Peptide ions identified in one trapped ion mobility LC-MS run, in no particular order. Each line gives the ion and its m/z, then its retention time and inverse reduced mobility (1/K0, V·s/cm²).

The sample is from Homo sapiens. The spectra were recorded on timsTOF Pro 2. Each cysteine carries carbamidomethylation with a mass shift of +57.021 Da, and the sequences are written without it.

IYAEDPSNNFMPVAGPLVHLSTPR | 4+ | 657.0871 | 84.6 min | 0.964
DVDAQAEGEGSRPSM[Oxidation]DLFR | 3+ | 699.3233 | 53.4 min | 0.913
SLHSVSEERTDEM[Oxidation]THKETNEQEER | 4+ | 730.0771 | 14.2 min | 0.907
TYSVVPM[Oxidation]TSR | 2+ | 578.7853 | 40.9 min | 0.925
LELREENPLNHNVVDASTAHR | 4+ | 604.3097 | 53.2 min | 0.902
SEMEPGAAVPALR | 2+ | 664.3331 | 58.1 min | 0.952
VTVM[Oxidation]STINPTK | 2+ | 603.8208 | 39.9 min | 0.956
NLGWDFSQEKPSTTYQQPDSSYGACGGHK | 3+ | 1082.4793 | 60.6 min | 1.105
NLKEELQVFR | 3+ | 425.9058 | 58.6 min | 0.811
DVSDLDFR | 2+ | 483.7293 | 57.5 min | 0.839
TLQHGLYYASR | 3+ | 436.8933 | 36.6 min | 0.791
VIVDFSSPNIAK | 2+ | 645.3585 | 65.1 min | 0.974
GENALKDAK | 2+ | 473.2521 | 41.8 min | 0.841
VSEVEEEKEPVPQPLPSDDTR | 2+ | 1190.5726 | 53.4 min | 1.299
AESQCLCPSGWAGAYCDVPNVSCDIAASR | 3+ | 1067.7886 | 80.9 min | 1.059
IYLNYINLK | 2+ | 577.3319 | 72.3 min | 0.924
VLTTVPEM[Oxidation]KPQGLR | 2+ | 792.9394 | 44.8 min | 1.091
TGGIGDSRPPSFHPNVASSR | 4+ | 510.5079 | 43.8 min | 0.895
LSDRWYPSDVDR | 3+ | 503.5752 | 51.4 min | 0.837
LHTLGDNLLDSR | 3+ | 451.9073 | 56.5 min | 0.782
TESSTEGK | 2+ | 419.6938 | 7.7 min | 0.782
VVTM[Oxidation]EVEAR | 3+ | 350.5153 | 86.2 min | 0.736
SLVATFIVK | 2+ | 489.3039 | 69.3 min | 0.860
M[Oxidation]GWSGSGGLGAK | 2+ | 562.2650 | 38.3 min | 0.909
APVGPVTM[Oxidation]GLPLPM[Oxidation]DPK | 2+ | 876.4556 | 70.2 min | 1.140
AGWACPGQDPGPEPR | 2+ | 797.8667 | 46.9 min | 1.079
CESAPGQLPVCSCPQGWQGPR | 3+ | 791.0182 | 62.9 min | 0.922
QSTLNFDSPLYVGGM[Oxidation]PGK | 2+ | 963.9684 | 73.5 min | 1.154
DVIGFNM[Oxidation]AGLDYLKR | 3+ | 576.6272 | 75.2 min | 0.891
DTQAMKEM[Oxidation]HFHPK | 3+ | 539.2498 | 25.4 min | 0.821
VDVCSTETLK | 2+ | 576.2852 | 40.4 min | 0.919
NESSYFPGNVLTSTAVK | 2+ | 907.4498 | 73.6 min | 1.145
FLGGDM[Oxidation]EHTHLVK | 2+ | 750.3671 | 37.0 min | 1.067
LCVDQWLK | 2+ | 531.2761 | 68.7 min | 0.891
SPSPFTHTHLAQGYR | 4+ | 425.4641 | 39.2 min | 0.809
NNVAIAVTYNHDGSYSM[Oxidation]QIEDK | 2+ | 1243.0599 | 56.1 min | 1.341
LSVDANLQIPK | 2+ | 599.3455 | 64.9 min | 0.950
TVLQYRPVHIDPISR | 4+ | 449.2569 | 58.5 min | 0.854
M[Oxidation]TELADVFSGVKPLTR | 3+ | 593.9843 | 74.6 min | 0.943
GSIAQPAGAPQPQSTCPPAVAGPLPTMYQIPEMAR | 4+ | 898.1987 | 88.6 min | 1.096
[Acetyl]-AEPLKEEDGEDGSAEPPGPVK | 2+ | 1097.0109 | 55.8 min | 1.217
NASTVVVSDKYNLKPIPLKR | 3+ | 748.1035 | 54.7 min | 1.008
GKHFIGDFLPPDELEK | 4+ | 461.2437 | 67.1 min | 0.858
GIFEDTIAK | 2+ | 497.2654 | 57.8 min | 0.860
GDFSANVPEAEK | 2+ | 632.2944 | 44.6 min | 0.939
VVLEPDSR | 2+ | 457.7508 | 37.0 min | 0.840
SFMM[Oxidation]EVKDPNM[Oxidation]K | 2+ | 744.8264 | 40.1 min | 1.054
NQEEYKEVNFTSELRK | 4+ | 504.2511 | 49.6 min | 0.811
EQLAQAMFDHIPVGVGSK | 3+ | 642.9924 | 78.4 min | 0.855
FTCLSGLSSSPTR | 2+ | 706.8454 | 54.7 min | 0.998
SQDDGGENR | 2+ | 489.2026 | 9.1 min | 0.813